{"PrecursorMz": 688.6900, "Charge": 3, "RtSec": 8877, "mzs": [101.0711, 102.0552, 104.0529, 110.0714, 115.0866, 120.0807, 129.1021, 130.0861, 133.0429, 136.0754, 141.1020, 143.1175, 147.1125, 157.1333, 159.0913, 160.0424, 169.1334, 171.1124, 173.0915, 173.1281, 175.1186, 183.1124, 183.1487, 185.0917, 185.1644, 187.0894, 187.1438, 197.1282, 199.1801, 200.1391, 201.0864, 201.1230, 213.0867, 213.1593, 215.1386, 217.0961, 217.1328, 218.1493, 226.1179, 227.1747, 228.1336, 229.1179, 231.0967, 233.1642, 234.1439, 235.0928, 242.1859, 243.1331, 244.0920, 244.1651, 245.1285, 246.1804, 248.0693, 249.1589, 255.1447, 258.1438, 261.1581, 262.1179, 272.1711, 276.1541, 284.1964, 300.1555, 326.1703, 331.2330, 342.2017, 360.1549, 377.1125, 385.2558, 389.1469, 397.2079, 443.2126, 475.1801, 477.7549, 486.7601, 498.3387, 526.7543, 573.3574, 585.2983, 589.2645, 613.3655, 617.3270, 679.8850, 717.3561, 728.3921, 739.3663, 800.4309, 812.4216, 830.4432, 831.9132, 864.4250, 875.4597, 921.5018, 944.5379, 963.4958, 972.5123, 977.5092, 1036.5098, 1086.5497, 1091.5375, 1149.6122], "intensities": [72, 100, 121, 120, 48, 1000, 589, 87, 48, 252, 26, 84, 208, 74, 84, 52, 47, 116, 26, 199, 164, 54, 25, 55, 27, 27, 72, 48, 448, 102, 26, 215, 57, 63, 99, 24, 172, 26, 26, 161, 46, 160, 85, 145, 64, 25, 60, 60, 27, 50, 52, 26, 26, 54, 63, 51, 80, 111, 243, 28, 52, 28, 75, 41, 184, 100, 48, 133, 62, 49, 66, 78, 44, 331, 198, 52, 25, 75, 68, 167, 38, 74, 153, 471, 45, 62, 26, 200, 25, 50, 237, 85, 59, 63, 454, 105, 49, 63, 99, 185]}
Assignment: IKSC[Carbamidomethyl]EVLFNPFDDIIPR selected as M+1 (strong, 85%)
PTMs: carbamidomethylation on C4 | Calculated mass: 2062.0557 Da | Backbone bonds with an ion: 13 of 16 | Order not shown by the fragments: I1-K2, S3-C4, E5-V6
Assignments: 120.08 imm. F; 728.39 y6+; 972.51 y8+; 486.76 y8++; 272.17 y2+; 875.46 y7+; 830.44 b7+; 498.34 y4+; 342.20 int EVL; 613.37 y5+; 175.12 y1+; 717.36 b6+; 385.26 y3+; 977.51 b8+; 102.06 imm. E; 360.15 int PFD; 475.18 int PFDD; 1086.55 y9+; 255.14 y2-NH3+; 389.15 int C[Carbamidomethyl]EV; 242.19 b2+; 245.13 b4++; 377.11 int SC[Carbamidomethyl]E; 133.04 imm. C(cam); 477.75 y8-H2O++

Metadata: Taxonomy: Homo sapiens. Recorded for this sample: method: strong cation exchange fractionation; extract: strong cation exchange peptide fraction; fraction: SCX fraction X. Proteolysis was carried out with trypsin. Ions fragmented via HCD.